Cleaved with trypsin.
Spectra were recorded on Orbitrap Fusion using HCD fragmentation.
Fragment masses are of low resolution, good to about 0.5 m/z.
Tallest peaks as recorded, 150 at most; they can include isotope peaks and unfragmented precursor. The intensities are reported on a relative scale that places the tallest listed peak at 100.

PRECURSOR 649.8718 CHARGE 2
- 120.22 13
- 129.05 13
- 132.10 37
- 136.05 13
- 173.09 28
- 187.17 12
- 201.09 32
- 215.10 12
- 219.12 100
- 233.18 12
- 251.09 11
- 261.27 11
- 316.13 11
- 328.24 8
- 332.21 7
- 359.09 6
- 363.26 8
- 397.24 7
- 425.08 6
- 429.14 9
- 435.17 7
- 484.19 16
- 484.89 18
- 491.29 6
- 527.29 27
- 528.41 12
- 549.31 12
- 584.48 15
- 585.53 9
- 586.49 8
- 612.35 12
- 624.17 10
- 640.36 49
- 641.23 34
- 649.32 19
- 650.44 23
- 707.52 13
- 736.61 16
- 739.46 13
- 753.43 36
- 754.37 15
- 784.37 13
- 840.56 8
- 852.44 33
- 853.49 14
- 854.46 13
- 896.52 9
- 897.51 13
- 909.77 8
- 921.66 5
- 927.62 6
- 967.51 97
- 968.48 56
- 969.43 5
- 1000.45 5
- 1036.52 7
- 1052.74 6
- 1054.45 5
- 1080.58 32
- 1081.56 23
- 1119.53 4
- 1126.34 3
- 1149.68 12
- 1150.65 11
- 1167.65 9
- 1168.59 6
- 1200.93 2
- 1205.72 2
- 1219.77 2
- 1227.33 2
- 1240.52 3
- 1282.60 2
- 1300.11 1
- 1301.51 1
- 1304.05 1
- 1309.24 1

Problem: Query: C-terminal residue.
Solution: Leucine or isoleucine [L/I].

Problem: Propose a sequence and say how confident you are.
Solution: IFEHIIVDLSL (99%)

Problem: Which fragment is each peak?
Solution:
mz,ion
120.22,F immonium
132.10,y1
201.09,y2-H2O
219.12,y2
233.18,a2
261.27,b2
332.21,y3
429.14,y4-H2O
527.29,b4
528.41,b4 isotope
584.48,b10++ or y10-H2O++
612.35,a5
640.36,b5
753.43,b6
754.37,b6 isotope
852.44,b7
853.49,b7 isotope
967.51,b8
968.48,b8 isotope
1080.58,b9
1081.56,b9 isotope
1149.68,b10-H2O
1150.65,b10-H2O isotope
1167.65,b10
1168.59,b10 isotope

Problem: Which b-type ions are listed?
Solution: b2, b4, b5, b6, b7, b8, b9 and b10.

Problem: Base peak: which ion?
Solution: m/z 219.12 is y2: the last 2 residues (SL), charge 1+.